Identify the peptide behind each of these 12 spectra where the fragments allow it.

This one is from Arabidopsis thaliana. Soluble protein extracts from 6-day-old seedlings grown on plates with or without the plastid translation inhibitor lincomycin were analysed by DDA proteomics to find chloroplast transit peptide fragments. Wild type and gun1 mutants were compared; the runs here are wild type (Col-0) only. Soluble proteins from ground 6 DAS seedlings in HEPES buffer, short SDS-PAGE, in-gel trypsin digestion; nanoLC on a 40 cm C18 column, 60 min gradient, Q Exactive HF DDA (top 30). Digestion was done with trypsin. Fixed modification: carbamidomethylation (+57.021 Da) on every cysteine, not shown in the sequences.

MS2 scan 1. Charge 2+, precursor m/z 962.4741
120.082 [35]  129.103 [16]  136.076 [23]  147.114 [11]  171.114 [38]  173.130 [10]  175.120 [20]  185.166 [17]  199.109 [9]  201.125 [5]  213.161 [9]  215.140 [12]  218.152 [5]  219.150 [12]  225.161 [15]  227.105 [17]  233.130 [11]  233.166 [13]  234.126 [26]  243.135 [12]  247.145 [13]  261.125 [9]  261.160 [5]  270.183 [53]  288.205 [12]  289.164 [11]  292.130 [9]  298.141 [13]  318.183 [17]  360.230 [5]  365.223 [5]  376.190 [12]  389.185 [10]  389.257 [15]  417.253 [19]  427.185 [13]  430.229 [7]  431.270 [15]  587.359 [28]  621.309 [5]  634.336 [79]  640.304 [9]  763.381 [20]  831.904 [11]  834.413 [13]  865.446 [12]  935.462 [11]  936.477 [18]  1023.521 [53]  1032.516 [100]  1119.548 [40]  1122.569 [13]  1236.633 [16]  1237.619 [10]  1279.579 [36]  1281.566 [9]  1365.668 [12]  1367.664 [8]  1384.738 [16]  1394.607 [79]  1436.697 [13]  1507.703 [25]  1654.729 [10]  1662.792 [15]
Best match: VAVFIDCSPTAEPTFGGR
Reliability: 0.99
Order not fixed by the main ion series: V1-A2, P13-F15
Fragment matches: 175.120 (y1+) | 289.164 (y3+) | 634.336 (y6+) | 763.381 (y7+) | 834.413 (y8+) | 935.462 (y9+) | 1032.516 (y10+) | 1119.548 (y11+) | 1279.579 (y12+) | 1394.607 (y13+) | 1507.703 (y14+) | 171.114 (b2+) | 270.183 (b3+) | 417.253 (b4+) | 389.257 (a4+) | 199.109 (internal PT) | 219.150 (internal VF-CO) | 227.105 (internal EP) | 233.166 (internal FI-CO) | 247.145 (internal VF) | 261.160 (internal FI) | 298.141 (internal AEP) | 318.183 (internal AVF) | 360.230 (internal VFI) | 376.190 (internal FID) | 431.270 (internal AVFI) | 120.082 (immonium F)

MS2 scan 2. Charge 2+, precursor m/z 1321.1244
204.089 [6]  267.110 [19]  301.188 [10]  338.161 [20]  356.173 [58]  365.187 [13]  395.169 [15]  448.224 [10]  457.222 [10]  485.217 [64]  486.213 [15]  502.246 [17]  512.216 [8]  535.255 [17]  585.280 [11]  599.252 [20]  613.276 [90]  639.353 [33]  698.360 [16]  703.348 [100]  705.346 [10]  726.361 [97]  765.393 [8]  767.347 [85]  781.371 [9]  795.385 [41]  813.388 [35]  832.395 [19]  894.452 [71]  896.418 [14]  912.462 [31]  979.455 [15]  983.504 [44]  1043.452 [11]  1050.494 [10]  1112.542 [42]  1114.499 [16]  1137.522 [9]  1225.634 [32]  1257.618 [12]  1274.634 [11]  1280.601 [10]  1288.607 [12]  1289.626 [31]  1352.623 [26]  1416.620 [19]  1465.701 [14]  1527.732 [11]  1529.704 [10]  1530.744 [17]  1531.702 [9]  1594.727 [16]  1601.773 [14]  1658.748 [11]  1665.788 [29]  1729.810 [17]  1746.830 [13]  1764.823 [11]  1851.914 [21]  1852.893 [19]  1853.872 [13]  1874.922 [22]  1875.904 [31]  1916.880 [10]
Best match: AFHEQLSVAEITNSAFEPASM(ox)M(ox)AK
Reliability: 0.99
Order not fixed by the main ion series: A1-H3, T12-S14, F16-E17, P18-A19, S20-M21, M22-K24
Fragment matches: 365.187 (y3+) | 599.252 (y5+) | 767.347 (y7+) | 1043.452 (y9+) | 1114.499 (y10+) | 1416.620 (y13+) | 1529.704 (y14+) | 1658.748 (y15+) | 356.173 (b3+) | 485.217 (b4+) | 613.276 (b5+) | 726.361 (b6+) | 813.388 (b7+) | 912.462 (b8+) | 983.504 (b9+) | 1112.542 (b10+) | 1225.634 (b11+) | 301.188 (y3-CH4SO+) | 448.224 (y4-CH4SO+) | 535.255 (y5-CH4SO+) | 703.348 (y7-CH4SO+) | 832.395 (y8-CH4SO+) | 979.455 (y9-CH4SO+) | 1050.494 (y10-CH4SO+) | 1352.623 (y13-CH4SO+) | 1465.701 (y14-CH4SO+) | 1665.788 (y16-CH4SO+) | 338.161 (b3-H2O+) | 795.385 (b7-H2O+) | 894.452 (b8-H2O+) | 457.222 (a4+) | 585.280 (a5+) | 267.110 (internal HE) | 395.169 (internal HEQ)

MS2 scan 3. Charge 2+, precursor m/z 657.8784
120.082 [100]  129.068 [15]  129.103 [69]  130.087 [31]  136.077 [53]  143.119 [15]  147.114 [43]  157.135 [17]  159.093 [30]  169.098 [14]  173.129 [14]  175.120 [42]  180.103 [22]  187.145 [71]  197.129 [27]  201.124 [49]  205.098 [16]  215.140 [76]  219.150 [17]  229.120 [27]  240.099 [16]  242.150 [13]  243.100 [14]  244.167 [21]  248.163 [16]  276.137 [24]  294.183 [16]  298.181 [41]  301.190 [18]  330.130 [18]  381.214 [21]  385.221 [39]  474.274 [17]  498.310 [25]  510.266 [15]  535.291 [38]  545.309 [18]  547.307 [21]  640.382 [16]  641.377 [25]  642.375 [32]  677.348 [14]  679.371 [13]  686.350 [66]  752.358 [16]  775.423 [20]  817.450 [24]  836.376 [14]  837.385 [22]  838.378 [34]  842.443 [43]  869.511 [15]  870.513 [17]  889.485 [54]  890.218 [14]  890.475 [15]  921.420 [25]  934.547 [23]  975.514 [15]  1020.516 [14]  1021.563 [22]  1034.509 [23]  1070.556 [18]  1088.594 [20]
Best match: RIDLPPLESFK
Reliability: 0.99
Order not fixed by the main ion series: R1-D3, P6-L7
Fragment matches: 147.114 (y1+) | 294.183 (y2+) | 381.214 (y3+) | 510.266 (y4+) | 817.450 (y7+) | 385.221 (b3+) | 498.310 (b4+) | 298.181 (b5++) | 934.547 (b8+) | 1021.563 (b9+) | 129.103 (y1-H2O+) | 130.087 (y1-NH3+) | 120.082 (immonium F)

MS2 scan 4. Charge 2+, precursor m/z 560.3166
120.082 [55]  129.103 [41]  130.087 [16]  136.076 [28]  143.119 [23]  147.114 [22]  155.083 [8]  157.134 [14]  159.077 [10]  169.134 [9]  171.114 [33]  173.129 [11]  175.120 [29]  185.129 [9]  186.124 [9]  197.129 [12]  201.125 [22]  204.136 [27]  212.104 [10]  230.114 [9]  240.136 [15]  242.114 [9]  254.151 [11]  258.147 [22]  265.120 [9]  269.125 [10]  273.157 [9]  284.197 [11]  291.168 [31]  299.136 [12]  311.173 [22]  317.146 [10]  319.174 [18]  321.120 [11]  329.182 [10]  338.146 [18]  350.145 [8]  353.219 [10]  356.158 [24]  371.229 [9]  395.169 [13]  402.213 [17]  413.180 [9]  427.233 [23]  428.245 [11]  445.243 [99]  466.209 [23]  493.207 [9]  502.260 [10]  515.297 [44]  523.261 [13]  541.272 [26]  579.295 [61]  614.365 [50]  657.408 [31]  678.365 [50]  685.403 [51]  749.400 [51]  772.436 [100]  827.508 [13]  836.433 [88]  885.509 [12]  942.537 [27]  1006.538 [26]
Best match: LGLSAVIM(ox)GSR
Reliability: 0.99
Order not fixed by the main ion series: G9-S10
Fragment matches: 175.120 (y1+) | 319.174 (y3+) | 466.209 (y4+) | 579.295 (y5+) | 678.365 (y6+) | 749.400 (y7+) | 836.433 (y8+) | 1006.538 (y10+) | 171.114 (b2+) | 284.197 (b3+) | 371.229 (b4+) | 402.213 (y4-CH4SO+) | 515.297 (y5-CH4SO+) | 614.365 (y6-CH4SO+) | 685.403 (y7-CH4SO+) | 772.436 (y8-CH4SO+) | 942.537 (y10-CH4SO+) | 353.219 (b4-H2O+) | 143.119 (a2+) | 240.136 (internal GLS-H2O) | 258.147 (internal GLS) | 329.182 (internal GLSA)

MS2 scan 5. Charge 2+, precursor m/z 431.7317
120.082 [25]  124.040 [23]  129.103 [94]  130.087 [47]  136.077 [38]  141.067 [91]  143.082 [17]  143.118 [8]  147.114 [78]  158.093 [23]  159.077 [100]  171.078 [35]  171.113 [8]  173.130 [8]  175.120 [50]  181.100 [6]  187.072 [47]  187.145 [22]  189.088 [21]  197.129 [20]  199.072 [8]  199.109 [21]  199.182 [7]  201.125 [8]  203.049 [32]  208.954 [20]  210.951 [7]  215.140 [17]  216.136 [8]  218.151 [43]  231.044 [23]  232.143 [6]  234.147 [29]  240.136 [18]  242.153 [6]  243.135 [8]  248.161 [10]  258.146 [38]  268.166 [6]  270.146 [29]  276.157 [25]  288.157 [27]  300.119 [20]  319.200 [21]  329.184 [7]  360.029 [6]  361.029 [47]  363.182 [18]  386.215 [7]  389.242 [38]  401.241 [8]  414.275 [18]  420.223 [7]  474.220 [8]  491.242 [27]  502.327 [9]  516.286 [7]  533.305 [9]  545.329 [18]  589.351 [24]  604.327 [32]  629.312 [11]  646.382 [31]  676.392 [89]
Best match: GESSILEK
Reliability: 0.99
Order not fixed by the main ion series: G1-E2
Fragment matches: 147.114 (y1+) | 276.157 (y2+) | 389.242 (y3+) | 502.327 (y4+) | 676.392 (y6+) | 187.072 (b2+) | 474.220 (b5+) | 129.103 (y1-H2O+) | 130.087 (y1-NH3+) | 258.146 (y2-H2O+) | 159.077 (a2+) | 270.146 (internal SSI-H2O) | 288.157 (internal SSI) | 401.241 (internal SSIL)

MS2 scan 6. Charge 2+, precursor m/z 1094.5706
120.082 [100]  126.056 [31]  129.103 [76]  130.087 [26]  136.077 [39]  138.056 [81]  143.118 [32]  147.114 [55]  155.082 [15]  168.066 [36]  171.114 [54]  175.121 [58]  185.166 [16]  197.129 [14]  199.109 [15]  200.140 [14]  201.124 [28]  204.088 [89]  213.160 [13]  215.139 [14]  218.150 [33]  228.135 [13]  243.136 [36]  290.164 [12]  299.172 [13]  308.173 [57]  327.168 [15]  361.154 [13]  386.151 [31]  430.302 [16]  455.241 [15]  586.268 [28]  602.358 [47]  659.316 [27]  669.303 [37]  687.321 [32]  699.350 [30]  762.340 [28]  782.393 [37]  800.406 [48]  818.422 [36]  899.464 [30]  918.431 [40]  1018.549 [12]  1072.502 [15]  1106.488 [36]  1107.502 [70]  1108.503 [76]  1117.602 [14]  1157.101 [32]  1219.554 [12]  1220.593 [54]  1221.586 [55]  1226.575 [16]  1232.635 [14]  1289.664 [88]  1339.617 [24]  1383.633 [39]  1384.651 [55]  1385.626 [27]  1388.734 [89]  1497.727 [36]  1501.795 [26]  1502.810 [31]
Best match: TPGACSLIVGDVSITDGDLVAK
Reliability: 0.99
Order not fixed by the main ion series: T1-P2, G3-A4, C5-L7, S13-I14, T15-D16, G17-D18, L19-V20
Fragment matches: 147.114 (y1+) | 218.150 (y2+) | 430.302 (y4+) | 602.358 (y6+) | 818.422 (y8+) | 1018.549 (y10+) | 1117.602 (y11+) | 1232.635 (y12+) | 1289.664 (y13+) | 1388.734 (y14+) | 1501.795 (y15+) | 199.109 (b2+) | 327.168 (b4+) | 687.321 (b7+) | 800.406 (b8+) | 899.464 (b9+) | 129.103 (y1-H2O+) | 130.087 (y1-NH3+) | 200.140 (y2-H2O+) | 201.124 (y2-NH3+) | 669.303 (b7-H2O+) | 782.393 (b8-H2O+) | 171.114 (a2+) | 228.135 (a3+) | 299.172 (a4+) | 361.154 (internal CSL) | 386.151 (internal PGAC) | 586.268 (internal PGACSL) | 1502.810 (y15+ isotope)

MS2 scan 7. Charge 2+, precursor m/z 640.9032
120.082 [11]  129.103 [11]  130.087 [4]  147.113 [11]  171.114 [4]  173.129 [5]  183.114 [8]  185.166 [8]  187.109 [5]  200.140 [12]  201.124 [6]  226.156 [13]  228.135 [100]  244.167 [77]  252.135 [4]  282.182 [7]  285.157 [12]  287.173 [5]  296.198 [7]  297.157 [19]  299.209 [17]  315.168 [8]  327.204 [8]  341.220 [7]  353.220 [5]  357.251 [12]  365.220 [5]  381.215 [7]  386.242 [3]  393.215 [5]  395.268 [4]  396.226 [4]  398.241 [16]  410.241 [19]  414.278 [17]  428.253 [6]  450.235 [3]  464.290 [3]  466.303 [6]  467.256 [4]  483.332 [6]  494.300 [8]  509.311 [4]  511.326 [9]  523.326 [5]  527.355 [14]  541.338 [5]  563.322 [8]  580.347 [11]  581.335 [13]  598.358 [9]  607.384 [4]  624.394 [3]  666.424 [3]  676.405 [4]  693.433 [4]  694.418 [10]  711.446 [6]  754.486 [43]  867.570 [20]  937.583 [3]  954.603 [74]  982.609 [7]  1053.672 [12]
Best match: GGLVSILNLGLPK
Reliability: 0.99
Order not fixed by the main ion series: G1-L3, L7-N8, L9-G10
Fragment matches: 147.113 (y1+) | 244.167 (y2+) | 357.251 (y3+) | 527.355 (y5+) | 754.486 (y7+) | 867.570 (y8+) | 954.603 (y9+) | 1053.672 (y10+) | 228.135 (b3+) | 327.204 (b4+) | 129.103 (y1-H2O+) | 130.087 (y1-NH3+) | 226.156 (y2-H2O+) | 937.583 (y9-NH3+) | 396.226 (b5-H2O+) | 509.311 (b6-H2O+) | 200.140 (a3+) | 299.209 (a4+) | 171.114 (internal GL) | 173.129 (internal SI-CO) | 183.114 (internal SI-H2O) | 187.109 (internal VS) | 201.124 (internal SI) | 285.157 (internal NLG) | 341.220 (internal ILN) | 398.241 (internal LNLG) | 428.253 (internal SILN)

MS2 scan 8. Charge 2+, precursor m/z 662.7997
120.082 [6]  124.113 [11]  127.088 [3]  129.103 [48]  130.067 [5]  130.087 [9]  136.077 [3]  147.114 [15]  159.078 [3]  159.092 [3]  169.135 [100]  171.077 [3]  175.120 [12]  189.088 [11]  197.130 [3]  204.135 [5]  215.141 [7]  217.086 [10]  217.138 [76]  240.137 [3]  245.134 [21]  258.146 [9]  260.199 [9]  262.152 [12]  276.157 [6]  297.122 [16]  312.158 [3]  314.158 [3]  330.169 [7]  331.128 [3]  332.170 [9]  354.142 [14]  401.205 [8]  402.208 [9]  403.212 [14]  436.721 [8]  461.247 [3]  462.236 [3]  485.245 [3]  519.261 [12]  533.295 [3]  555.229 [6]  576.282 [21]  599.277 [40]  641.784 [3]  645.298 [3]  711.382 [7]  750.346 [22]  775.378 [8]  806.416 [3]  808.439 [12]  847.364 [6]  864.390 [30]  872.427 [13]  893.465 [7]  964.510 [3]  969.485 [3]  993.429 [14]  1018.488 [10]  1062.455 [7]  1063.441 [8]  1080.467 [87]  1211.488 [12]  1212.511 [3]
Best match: LMSENSSGGWEK
Reliability: 0.99
Order not fixed by the main ion series: L1-M2
Fragment matches: 147.114 (y1+) | 276.157 (y2+) | 462.236 (y3+) | 519.261 (y4+) | 576.282 (y5+) | 750.346 (y7+) | 864.390 (y8+) | 993.429 (y9+) | 1080.467 (y10+) | 245.134 (b2+) | 332.170 (b3+) | 129.103 (y1-H2O+) | 130.087 (y1-NH3+) | 258.146 (y2-H2O+) | 645.298 (y6-H2O+) | 847.364 (y8-NH3+) | 1062.455 (y10-H2O+) | 1063.441 (y10-NH3+) | 314.158 (b3-H2O+) | 217.138 (a2+) | 331.128 (internal SEN) | 159.092 (immonium W)

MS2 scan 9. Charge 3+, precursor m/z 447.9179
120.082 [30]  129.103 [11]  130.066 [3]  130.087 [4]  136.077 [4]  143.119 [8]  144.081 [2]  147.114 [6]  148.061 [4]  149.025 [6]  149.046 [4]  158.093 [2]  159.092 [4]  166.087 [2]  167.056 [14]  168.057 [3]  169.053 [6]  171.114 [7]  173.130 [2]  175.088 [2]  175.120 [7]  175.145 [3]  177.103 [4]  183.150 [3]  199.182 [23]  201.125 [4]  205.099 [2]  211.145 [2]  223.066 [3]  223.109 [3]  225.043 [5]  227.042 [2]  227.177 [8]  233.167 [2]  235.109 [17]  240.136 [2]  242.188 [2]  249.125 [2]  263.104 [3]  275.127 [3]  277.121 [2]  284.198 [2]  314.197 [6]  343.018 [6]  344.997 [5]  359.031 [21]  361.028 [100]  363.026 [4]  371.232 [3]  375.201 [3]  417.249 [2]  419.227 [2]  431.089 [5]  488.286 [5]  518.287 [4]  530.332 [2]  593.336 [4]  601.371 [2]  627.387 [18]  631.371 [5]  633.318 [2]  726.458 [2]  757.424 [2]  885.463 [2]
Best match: HHTFILGLFEK
Reliability: 0.80
Fragment matches: 147.114 (y1+) | 593.336 (y5+) | 275.127 (b2+) | 375.201 (b6++) | 129.103 (y1-H2O+) | 130.087 (y1-NH3+) | 130.066 (y2-NH3++) | 518.287 (y4-H2O+) | 120.082 (immonium F)

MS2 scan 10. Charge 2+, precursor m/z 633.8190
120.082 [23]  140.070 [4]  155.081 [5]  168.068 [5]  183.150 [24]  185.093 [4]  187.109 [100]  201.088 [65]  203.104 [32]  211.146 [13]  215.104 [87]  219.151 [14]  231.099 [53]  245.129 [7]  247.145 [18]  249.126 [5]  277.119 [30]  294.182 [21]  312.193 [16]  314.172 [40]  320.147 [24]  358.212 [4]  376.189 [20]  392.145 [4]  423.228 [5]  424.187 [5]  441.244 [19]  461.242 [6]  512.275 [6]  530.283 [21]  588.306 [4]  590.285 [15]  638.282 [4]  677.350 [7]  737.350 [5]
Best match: DVVFEFPITEA
Reliability: 0.99
Order not fixed by the main ion series: D1-V2, P7-I8, T9-A11
Fragment matches: 320.147 (y3+) | 530.283 (y5+) | 677.350 (y6+) | 215.104 (b2+) | 314.172 (b3+) | 461.242 (b4+) | 590.285 (b5+) | 737.350 (b6+) | 201.088 (y2-H2O+) | 512.275 (y5-H2O+) | 187.109 (a2+) | 183.150 (internal PI-CO) | 203.104 (internal TE-CO) | 211.146 (internal PI) | 219.151 (internal VF-CO) | 231.099 (internal TE) | 245.129 (internal FP) | 247.145 (internal VF) | 249.126 (internal FE-CO) | 277.119 (internal FE) | 294.182 (internal PIT-H2O) | 312.193 (internal PIT) | 358.212 (internal FPI) | 376.189 (internal VFE) | 424.187 (internal FEF) | 120.082 (immonium F)

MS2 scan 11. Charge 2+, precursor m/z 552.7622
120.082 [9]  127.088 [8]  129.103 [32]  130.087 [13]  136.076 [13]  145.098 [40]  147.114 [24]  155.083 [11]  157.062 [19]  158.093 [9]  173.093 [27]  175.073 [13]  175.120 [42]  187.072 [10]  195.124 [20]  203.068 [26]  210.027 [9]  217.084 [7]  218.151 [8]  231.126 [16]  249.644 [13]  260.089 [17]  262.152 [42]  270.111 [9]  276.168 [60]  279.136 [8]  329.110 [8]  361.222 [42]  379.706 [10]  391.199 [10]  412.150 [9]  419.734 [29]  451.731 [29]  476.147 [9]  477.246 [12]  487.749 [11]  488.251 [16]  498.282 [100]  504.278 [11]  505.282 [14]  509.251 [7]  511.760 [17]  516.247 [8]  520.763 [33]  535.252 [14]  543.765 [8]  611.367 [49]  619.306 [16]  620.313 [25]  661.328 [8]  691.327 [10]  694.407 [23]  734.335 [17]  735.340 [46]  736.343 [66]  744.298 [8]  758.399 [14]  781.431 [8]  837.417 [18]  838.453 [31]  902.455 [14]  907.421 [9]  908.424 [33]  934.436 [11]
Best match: SDGSM(ox)IHVSR
Reliability: 0.99
Order not fixed by the main ion series: none
Fragment matches: 175.120 (y1+) | 262.152 (y2+) | 361.222 (y3+) | 498.282 (y4+) | 611.367 (y5+) | 758.399 (y6+) | 379.706 (y6++) | 902.455 (y8+) | 451.731 (y8++) | 509.251 (y9++) | 203.068 (b2+) | 260.089 (b3+) | 744.298 (b7+) | 158.093 (y1-NH3+) | 694.407 (y6-CH4SO+) | 781.431 (y7-CH4SO+) | 838.453 (y8-CH4SO+) | 419.734 (y8-CH4SO++) | 477.246 (y9-CH4SO++) | 329.110 (b4-H2O+) | 476.147 (b5-H2O+) | 175.073 (a2+) | 520.763 (parent-CH4SO++)

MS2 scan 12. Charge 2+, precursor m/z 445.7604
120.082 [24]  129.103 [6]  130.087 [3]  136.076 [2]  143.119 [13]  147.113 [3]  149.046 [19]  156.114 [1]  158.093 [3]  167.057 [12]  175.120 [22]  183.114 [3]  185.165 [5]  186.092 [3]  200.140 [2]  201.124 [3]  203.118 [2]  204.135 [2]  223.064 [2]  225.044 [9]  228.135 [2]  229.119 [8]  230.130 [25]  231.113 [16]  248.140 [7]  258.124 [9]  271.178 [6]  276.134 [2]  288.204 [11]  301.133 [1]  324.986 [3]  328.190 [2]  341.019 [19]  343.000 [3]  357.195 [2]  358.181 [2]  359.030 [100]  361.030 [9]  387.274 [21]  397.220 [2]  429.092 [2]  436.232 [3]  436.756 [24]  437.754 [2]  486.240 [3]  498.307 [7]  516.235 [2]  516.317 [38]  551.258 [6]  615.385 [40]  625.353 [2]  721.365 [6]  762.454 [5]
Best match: QFVEVLR
Reliability: 0.99
Order not fixed by the main ion series: none
Fragment matches: 175.120 (y1+) | 288.204 (y2+) | 387.274 (y3+) | 516.317 (y4+) | 615.385 (y5+) | 762.454 (y6+) | 276.134 (b2+) | 158.093 (y1-NH3+) | 271.178 (y2-NH3+) | 498.307 (y4-H2O+) | 258.124 (b2-H2O+) | 357.195 (b3-H2O+) | 358.181 (b3-NH3+) | 486.240 (b4-H2O+) | 248.140 (a2+) | 436.756 (parent-H2O++) | 201.124 (internal VE-CO) | 229.119 (internal VE) | 328.190 (internal VEV) | 120.082 (immonium F)